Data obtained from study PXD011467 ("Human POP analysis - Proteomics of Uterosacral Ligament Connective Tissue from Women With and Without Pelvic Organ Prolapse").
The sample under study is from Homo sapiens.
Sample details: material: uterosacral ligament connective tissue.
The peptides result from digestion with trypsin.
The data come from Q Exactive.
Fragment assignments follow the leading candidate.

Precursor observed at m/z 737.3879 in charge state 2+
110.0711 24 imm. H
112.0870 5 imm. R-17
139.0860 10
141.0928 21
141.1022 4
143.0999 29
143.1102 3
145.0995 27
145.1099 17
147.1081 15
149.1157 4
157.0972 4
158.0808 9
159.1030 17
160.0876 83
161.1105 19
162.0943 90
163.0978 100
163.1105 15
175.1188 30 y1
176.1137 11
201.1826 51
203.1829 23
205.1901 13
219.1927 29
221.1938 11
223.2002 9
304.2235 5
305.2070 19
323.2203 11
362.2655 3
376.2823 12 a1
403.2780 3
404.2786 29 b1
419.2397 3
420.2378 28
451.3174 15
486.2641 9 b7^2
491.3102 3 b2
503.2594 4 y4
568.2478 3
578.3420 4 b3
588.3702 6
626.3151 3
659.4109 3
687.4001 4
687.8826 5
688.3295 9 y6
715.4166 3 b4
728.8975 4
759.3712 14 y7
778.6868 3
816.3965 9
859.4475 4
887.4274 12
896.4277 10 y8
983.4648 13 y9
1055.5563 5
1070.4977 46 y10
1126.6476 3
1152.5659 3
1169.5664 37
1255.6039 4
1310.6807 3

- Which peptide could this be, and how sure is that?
  1. [+304.2054]-VSSHANAAQER, very high

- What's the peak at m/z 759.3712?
  mz=759.3712; ion=y7; description=the last 7 residues (ANAAQER), charge 1+

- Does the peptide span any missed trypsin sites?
  Count: 0.

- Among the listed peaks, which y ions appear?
  y1, y4, y6, y7, y8, y9 and y10.

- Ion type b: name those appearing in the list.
  b1, b2, b3, b4 and b7.